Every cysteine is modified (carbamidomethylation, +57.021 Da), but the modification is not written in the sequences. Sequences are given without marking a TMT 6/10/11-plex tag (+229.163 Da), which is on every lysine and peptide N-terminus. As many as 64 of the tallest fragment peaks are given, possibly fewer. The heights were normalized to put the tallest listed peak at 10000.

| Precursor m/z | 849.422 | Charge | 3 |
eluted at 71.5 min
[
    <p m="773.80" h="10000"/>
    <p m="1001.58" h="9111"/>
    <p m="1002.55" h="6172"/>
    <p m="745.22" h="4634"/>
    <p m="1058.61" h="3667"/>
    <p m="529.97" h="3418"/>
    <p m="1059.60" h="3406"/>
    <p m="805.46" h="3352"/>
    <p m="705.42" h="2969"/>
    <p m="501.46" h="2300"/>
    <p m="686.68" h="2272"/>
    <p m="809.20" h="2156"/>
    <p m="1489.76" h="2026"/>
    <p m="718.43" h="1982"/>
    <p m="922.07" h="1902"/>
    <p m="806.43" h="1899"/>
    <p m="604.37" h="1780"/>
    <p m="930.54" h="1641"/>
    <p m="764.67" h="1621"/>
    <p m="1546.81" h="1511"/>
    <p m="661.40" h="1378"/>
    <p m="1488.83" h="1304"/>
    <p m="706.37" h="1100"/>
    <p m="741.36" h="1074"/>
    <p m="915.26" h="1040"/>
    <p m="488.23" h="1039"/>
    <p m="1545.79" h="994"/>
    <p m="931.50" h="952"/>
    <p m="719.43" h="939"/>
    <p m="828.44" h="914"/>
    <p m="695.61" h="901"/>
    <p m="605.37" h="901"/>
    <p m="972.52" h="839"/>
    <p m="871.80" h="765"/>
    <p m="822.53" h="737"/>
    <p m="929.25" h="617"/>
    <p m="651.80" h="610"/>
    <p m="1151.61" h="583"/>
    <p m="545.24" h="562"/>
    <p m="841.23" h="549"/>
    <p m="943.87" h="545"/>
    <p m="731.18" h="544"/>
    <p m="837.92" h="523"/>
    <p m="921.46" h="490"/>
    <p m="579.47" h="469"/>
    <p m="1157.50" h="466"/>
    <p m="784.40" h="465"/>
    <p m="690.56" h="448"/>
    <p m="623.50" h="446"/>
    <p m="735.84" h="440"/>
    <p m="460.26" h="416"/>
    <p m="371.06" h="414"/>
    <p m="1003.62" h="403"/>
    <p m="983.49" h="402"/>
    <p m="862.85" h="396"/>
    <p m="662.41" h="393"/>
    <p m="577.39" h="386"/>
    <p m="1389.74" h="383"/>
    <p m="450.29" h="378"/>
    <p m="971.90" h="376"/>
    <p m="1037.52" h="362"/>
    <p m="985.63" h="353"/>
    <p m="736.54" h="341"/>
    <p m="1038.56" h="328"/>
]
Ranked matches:
1) TGSETPQAPM[Oxidation]SGVGPVSGGPGGFGR[Methyl], probable, 85%
PTMs: oxidation on M10 and methylation on R25
Chemical formula: C105[13C]4H173N30[15N]O37S
Matched intensity: 67%
Source protein: Paraspeckle component 1 (PSPC1, Q8WXF1)
Order not shown by the fragments: T1-T5, P6-Q7, A8-G12, G14-V16, G19-G21, G22-R25
Fragment matches:
  450.29 y4
  501.46 y11^2 or b8^2
  529.97 y12^2
  579.47 y13^2
  604.37 y6 or b4
  661.40 y7
  662.41 y7 M+1
  686.68 b12-18^2
  695.61 b12^2
  705.42 b5
  706.37 b5 M+1
  718.43 y8
  719.43 y8 M+1
  735.84 b13-18^2
  745.22 b13^2
  764.67 b14-18^2 or y17-18^2
  773.80 y17^2 or b14^2
  784.40 b6-18
  805.46 y9
  806.43 y9 M+1
  809.20 y18^2
  915.26 b17^2
  921.46 y20^2
  930.54 b7
  931.50 b7 M+1
  1001.58 y11 or b8
  1058.61 y12
  1389.74 b12
  1488.83 b13
  1545.79 y17 or b14

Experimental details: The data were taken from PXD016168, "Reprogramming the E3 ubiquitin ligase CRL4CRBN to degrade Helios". The sample was obtained from Homo sapiens. Recorded for this sample: run type: fraction series; strain: Jurkat; material: cells; health: T-cell acute lymphoblastic leukemia cell line; time: 4 hours; tmt channels: vehicle (DMSO) x3, ALV1 1 µM, ALV2 1 µM; fraction: 10. Cleavage enzyme: trypsin. Acquisition details: instrument Orbitrap Fusion Lumos, fragmentation CID. MS2 resolution: low (0.5 m/z tolerance).